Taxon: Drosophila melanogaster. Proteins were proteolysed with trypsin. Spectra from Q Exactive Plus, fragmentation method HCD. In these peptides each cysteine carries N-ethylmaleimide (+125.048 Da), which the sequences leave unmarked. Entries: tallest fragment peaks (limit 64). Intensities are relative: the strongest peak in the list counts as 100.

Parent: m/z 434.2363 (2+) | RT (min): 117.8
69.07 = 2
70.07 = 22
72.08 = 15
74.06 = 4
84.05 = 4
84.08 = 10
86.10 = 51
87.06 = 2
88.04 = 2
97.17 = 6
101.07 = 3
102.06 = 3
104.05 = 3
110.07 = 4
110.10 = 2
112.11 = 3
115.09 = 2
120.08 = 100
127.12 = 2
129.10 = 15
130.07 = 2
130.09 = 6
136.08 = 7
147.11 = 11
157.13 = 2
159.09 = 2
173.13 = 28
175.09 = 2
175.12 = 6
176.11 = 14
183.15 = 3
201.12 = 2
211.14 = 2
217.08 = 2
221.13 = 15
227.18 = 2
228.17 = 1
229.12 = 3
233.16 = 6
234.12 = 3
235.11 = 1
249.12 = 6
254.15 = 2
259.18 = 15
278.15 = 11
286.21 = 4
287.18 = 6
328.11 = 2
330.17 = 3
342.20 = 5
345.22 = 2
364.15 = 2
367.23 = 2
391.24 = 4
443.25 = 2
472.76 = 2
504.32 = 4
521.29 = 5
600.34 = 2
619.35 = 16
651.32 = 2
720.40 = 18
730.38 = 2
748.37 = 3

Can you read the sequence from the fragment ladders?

Precursor m/z 434.2363, charge 2+, neutral mass 866.458 Da.

Start at 19.018 (water plus a proton) and follow the y series from the C-terminus:
y1 147.11: +128.09 = K
y2 278.15: +131.04 = M
y3 391.24: +113.09 = L/I
y4 504.32: +113.08 = L/I
y5 619.35: +115.03 = D
y6 720.40: +101.05 = T
Final y -> MH+: 147.07 = F

Reading from the N-terminal end, the b series starts at a proton (1.007):
b2 249.12: +248.11 = a gap (could be F + T, in either order)
b3 364.15: +115.03 = D

Answer: the peptide is FTDLLMK, with calculated mass 866.457 Da. These steps cannot tell L from I.

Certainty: very high, 99%
Identified fragments: y1 at 147.11 | y2 at 278.15 | y3 at 391.24 | y4 at 504.32 | y5 at 619.35 | y6 at 720.40 | b2 at 249.12 | b3 at 364.15 | y1-H2O at 129.10 | y1-NH3 at 130.09 | a2 at 221.13 | int DL-CO at 201.12 | int TD at 217.08 | int LL at 227.18 | int DL at 229.12 | int TDL at 330.17 | int DLL at 342.20 | int TDLL at 443.25 | imm. T at 74.06 | imm. K-NH3 at 84.08 | imm. L/I at 86.10 | imm. D at 88.04 | imm. M at 104.05 | imm. F at 120.08